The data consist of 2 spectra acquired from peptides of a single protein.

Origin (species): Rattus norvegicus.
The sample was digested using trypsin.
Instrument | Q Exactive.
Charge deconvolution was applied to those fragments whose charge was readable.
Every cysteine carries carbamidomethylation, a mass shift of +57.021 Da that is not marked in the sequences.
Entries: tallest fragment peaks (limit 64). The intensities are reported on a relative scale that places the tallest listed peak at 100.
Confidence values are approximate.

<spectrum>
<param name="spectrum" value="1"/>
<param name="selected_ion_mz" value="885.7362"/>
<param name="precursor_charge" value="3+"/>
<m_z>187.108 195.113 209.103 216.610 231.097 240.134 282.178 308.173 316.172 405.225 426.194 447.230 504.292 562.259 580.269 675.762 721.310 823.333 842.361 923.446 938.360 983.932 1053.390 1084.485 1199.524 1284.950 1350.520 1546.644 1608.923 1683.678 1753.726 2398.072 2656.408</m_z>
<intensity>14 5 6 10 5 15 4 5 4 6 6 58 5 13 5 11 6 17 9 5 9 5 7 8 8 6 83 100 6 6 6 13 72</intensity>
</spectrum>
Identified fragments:
187.108 → b2
209.103 → internal AH
231.097 → internal TE
240.134 → b3-18
308.173 → internal VAH
405.225 → internal VAHP
447.230 → y4
562.259 → y5
675.762 → y12^2+
823.333 → y7
842.361 → y15^2+
938.360 → y8
1053.390 → y9
1084.485 → y20^2+
1199.524 → y22^2+
1350.520 → y12
1546.644 → y14
1683.678 → y15
2398.072 → y22
ID: VSATENSLVAHPVPAEDDTCN[Deamidated]SQGR (prob. 98%)

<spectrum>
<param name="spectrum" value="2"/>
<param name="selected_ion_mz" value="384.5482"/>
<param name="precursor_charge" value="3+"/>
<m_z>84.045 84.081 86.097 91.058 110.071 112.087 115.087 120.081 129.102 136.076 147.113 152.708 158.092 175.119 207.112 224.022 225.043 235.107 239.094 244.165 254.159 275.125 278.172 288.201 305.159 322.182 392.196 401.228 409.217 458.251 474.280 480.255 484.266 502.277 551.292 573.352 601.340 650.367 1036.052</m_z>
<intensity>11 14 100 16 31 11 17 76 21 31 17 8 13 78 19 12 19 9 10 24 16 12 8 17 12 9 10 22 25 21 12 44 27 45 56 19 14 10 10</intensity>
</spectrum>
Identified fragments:
112.087 → Imm-R-17
120.081 → Imm-F
158.092 → y1-17
175.119 → y1
207.112 → internal SF-28
235.107 → internal SF
254.159 → b2
305.159 → y2-17
322.182 → y2
392.196 → y3-17
401.228 → b3
409.217 → y3
474.280 → a4
480.255 → y4
484.266 → b4-18
502.277 → b4
551.292 → y5
573.352 → a5
601.340 → b5
650.367 → y6
ID: RPFTVAASFR (prob. 99%)

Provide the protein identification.
LIM domain and actin-binding protein 1 (Lima1, F1LR10).

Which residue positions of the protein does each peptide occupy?
VSATENSLVAHPVPAEDDTCNSQGR (323-347), RPFTVAASFR (588-597).

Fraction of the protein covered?
Covered residues: 35/755 (5%).